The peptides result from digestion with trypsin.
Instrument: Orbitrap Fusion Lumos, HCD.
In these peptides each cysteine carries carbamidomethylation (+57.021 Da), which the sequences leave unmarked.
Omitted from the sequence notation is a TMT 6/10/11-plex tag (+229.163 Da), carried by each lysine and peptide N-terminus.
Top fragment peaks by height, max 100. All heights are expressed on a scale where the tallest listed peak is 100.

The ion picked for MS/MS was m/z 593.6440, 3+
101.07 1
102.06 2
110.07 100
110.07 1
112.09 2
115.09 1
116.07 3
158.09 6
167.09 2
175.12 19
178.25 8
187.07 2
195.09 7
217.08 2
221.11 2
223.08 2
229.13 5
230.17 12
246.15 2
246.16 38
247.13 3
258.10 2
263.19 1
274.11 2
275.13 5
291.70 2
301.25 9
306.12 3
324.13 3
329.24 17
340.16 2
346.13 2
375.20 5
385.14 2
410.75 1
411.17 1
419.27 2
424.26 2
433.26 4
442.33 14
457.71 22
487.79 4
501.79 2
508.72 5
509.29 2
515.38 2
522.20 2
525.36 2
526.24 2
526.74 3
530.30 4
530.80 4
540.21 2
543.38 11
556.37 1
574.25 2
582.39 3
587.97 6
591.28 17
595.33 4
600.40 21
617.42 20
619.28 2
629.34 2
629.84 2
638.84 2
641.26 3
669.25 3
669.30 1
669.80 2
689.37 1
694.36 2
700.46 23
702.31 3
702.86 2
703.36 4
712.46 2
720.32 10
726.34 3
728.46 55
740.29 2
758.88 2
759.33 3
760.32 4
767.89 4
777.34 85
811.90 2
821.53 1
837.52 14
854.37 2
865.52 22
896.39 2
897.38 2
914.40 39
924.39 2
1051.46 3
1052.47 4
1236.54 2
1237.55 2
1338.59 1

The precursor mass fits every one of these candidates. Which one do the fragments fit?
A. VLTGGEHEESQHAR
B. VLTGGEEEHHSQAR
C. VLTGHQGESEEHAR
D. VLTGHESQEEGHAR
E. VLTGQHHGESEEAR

E
b and y ions with a match: 8 for A, 8 for B, 12 for C, 8 for D and 22 for E.

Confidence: 0.99
Peak identities: 175.12 [y_1 +R], 246.16 [y_2 +A], 375.20 [y_3 +E], 591.28 [y_5 +SE], 720.32 [y_6 +E], 777.34 [y_7 +G], 914.40 [y_8 +H], 457.71 [y_8^2], 1051.46 [y_9 +H], 526.24 [y_9^2], 1236.54 [y_11 +GQ], 669.30 [y_12^2 +T], 329.24 [b_1 +V], 442.33 [b_2 +L], 543.38 [b_3 +T], 600.40 [b_4 +G], 728.46 [b_5 +Q], 865.52 [b_6 +H], 433.26 [b_6^2], 501.79 [b_7^2 +H], 530.30 [b_8^2 +G], 702.86 [b_11^2 +ESE], 158.09 [y_1-NH3], 229.13 [y_2-NH3], 574.25 [y_5-NH3], 702.31 [y_6-H2O], 759.33 [y_7-H2O], 760.32 [y_7-NH3], 896.39 [y_8-H2O], 897.38 [y_8-NH3], 525.36 [b_3-H2O], 582.39 [b_4-H2O], 424.26 [b_6-H2O^2], 629.34 [b_10-H2O^2], 301.25 [a_1], 515.38 [a_3], 700.46 [a_5], 837.52 [a_6], 587.97 [prec-NH3^3], 167.09 [HG-CO internal], 187.07 [GE internal], 195.09 [HG internal], 217.08 [ES internal], 247.13 [HH-CO internal], 274.11 [GES internal], 275.13 [HH internal], 306.12 [HGE-H2O internal], 324.13 [HGE internal], 346.13 [ESE internal], 411.17 [HGES internal], 101.07 [Imm-Q], 102.06 [Imm-E], 110.07 [Imm-H], 112.09 [Imm-R-NH3], 230.17 [intact tag], 526.74 [y_9^2 M+1], 530.80 [b_8^2 M+1], 629.84 [b_10-H2O^2 M+1], 669.80 [y_12^2 M+1], 1052.47 [y_9 M+1], 1237.55 [y_11 M+1]